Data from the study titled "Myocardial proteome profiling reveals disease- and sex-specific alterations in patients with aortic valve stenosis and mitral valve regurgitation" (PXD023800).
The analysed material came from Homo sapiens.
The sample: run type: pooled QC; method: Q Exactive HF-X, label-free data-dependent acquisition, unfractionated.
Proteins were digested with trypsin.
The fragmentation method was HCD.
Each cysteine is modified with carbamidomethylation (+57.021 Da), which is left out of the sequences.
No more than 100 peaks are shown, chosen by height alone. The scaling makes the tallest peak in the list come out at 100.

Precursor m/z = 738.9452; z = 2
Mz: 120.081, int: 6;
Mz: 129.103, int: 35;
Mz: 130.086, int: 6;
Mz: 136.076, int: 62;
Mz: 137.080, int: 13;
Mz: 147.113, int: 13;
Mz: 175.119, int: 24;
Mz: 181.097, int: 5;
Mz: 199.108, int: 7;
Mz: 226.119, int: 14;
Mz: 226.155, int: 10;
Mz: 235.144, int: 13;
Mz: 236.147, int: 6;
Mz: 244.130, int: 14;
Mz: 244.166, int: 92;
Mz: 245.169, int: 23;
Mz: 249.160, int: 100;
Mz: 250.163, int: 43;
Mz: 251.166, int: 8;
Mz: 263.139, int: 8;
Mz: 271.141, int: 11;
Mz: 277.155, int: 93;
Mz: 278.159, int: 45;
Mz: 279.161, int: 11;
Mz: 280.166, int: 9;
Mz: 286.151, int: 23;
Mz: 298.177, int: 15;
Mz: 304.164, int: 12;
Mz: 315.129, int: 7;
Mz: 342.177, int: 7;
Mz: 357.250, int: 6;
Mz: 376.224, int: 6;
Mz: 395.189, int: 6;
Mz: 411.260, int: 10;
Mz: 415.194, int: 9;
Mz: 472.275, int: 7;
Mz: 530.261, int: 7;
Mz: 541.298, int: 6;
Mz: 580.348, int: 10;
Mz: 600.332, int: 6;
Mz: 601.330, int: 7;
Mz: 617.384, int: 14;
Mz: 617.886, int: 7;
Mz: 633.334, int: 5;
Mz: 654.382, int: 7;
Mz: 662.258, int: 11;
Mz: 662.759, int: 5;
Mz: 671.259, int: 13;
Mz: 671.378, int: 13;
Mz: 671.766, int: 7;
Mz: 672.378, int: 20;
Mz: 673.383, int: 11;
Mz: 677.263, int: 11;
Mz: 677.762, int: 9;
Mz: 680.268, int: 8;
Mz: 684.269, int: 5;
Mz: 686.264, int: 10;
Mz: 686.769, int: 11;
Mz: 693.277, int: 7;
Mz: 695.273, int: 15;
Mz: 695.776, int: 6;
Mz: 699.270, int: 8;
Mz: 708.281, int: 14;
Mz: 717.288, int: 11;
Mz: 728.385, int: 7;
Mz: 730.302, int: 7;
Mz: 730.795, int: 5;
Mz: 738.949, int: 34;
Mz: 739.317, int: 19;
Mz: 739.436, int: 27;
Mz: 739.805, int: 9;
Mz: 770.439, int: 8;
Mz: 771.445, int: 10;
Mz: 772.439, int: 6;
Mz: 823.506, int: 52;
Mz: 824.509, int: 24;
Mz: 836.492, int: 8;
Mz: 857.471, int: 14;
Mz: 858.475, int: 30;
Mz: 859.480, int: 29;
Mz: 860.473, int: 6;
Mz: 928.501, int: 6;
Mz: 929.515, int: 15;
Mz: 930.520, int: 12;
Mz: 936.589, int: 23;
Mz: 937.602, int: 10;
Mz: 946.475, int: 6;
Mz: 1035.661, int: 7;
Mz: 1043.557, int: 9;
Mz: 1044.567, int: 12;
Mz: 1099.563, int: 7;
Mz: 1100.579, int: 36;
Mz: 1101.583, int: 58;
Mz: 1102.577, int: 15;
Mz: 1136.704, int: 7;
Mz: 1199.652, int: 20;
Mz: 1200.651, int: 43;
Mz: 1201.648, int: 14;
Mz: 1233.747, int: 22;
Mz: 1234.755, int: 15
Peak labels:
* 147.113 = y1
* 244.166 = y2
* 823.506 = y8
* 936.589 = y9
* 1035.661 = y10
* 1136.704 = y11
* 1233.747 = y12
* 617.384 = y12^2
* 244.130 = b2
* 541.298 = b5
* 654.382 = b6
* 376.224 = b7^2
* 129.103 = y1-18
* 130.086 = y1-17
* 226.155 = y2-18
* 298.177 = y3-17
* 226.119 = b2-18
* 738.949 = precursor^2
* 271.141 = int QAA
* 411.260 = int PTVL
* 580.348 = int PLVQAA
* 245.169 = y2+i
* 617.886 = y12^2+i
* 824.509 = y8+i
* 1234.755 = y12+i
ID: KDPTVLPLVQAAPK [0.99]
Molecular formula: C68H117N17O19
Calculated monoisotopic mass: 1475.8712 Da
Intensity explained: 28%
Bonds covered: 8 of 13
Organism: Homo sapiens
Residues whose order the peaks leave open: K1-D2, L8-A12
Likely also present: IYVGNASVAQDIPK (2+), giving b2 277.155, y3 357.250, y4 472.275, y5 600.332, y6 671.378, y7 770.439, y8 857.471